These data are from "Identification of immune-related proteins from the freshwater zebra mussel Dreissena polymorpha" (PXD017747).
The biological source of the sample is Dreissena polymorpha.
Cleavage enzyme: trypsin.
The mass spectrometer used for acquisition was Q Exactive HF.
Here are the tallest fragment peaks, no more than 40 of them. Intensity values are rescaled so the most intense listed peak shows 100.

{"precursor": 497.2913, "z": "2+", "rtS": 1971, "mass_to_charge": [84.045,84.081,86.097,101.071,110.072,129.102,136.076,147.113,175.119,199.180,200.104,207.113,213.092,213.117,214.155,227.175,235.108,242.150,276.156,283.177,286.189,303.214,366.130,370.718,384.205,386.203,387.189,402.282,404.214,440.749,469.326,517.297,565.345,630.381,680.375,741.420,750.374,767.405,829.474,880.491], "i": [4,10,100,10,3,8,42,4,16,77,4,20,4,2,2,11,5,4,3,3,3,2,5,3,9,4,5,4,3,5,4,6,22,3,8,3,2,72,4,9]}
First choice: LISDYVKR (prob. 99%)
Elemental formula: C45H76N12O13 | Calculated mass: 992.5655 Da | Precursor error: +2.6 ppm | Bonds covered: 7 of 7 | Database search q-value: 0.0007 | Order taken from the database: none
Peak assignments: 175.119 -> y1 | 303.214 -> y2 | 402.282 -> y3 | 565.345 -> y4 | 283.177 -> y4(2+) | 680.375 -> y5 | 767.405 -> y6 | 384.205 -> y6(2+) | 880.491 -> y7 | 440.749 -> y7(2+) | 227.175 -> b2 | 286.189 -> y2-NH3 | 750.374 -> y6-NH3 | 199.180 -> a2 | 366.130 -> internal SDY | 84.081 -> imm(K-NH3) | 86.097 -> imm(L/I) | 136.076 -> imm(Y)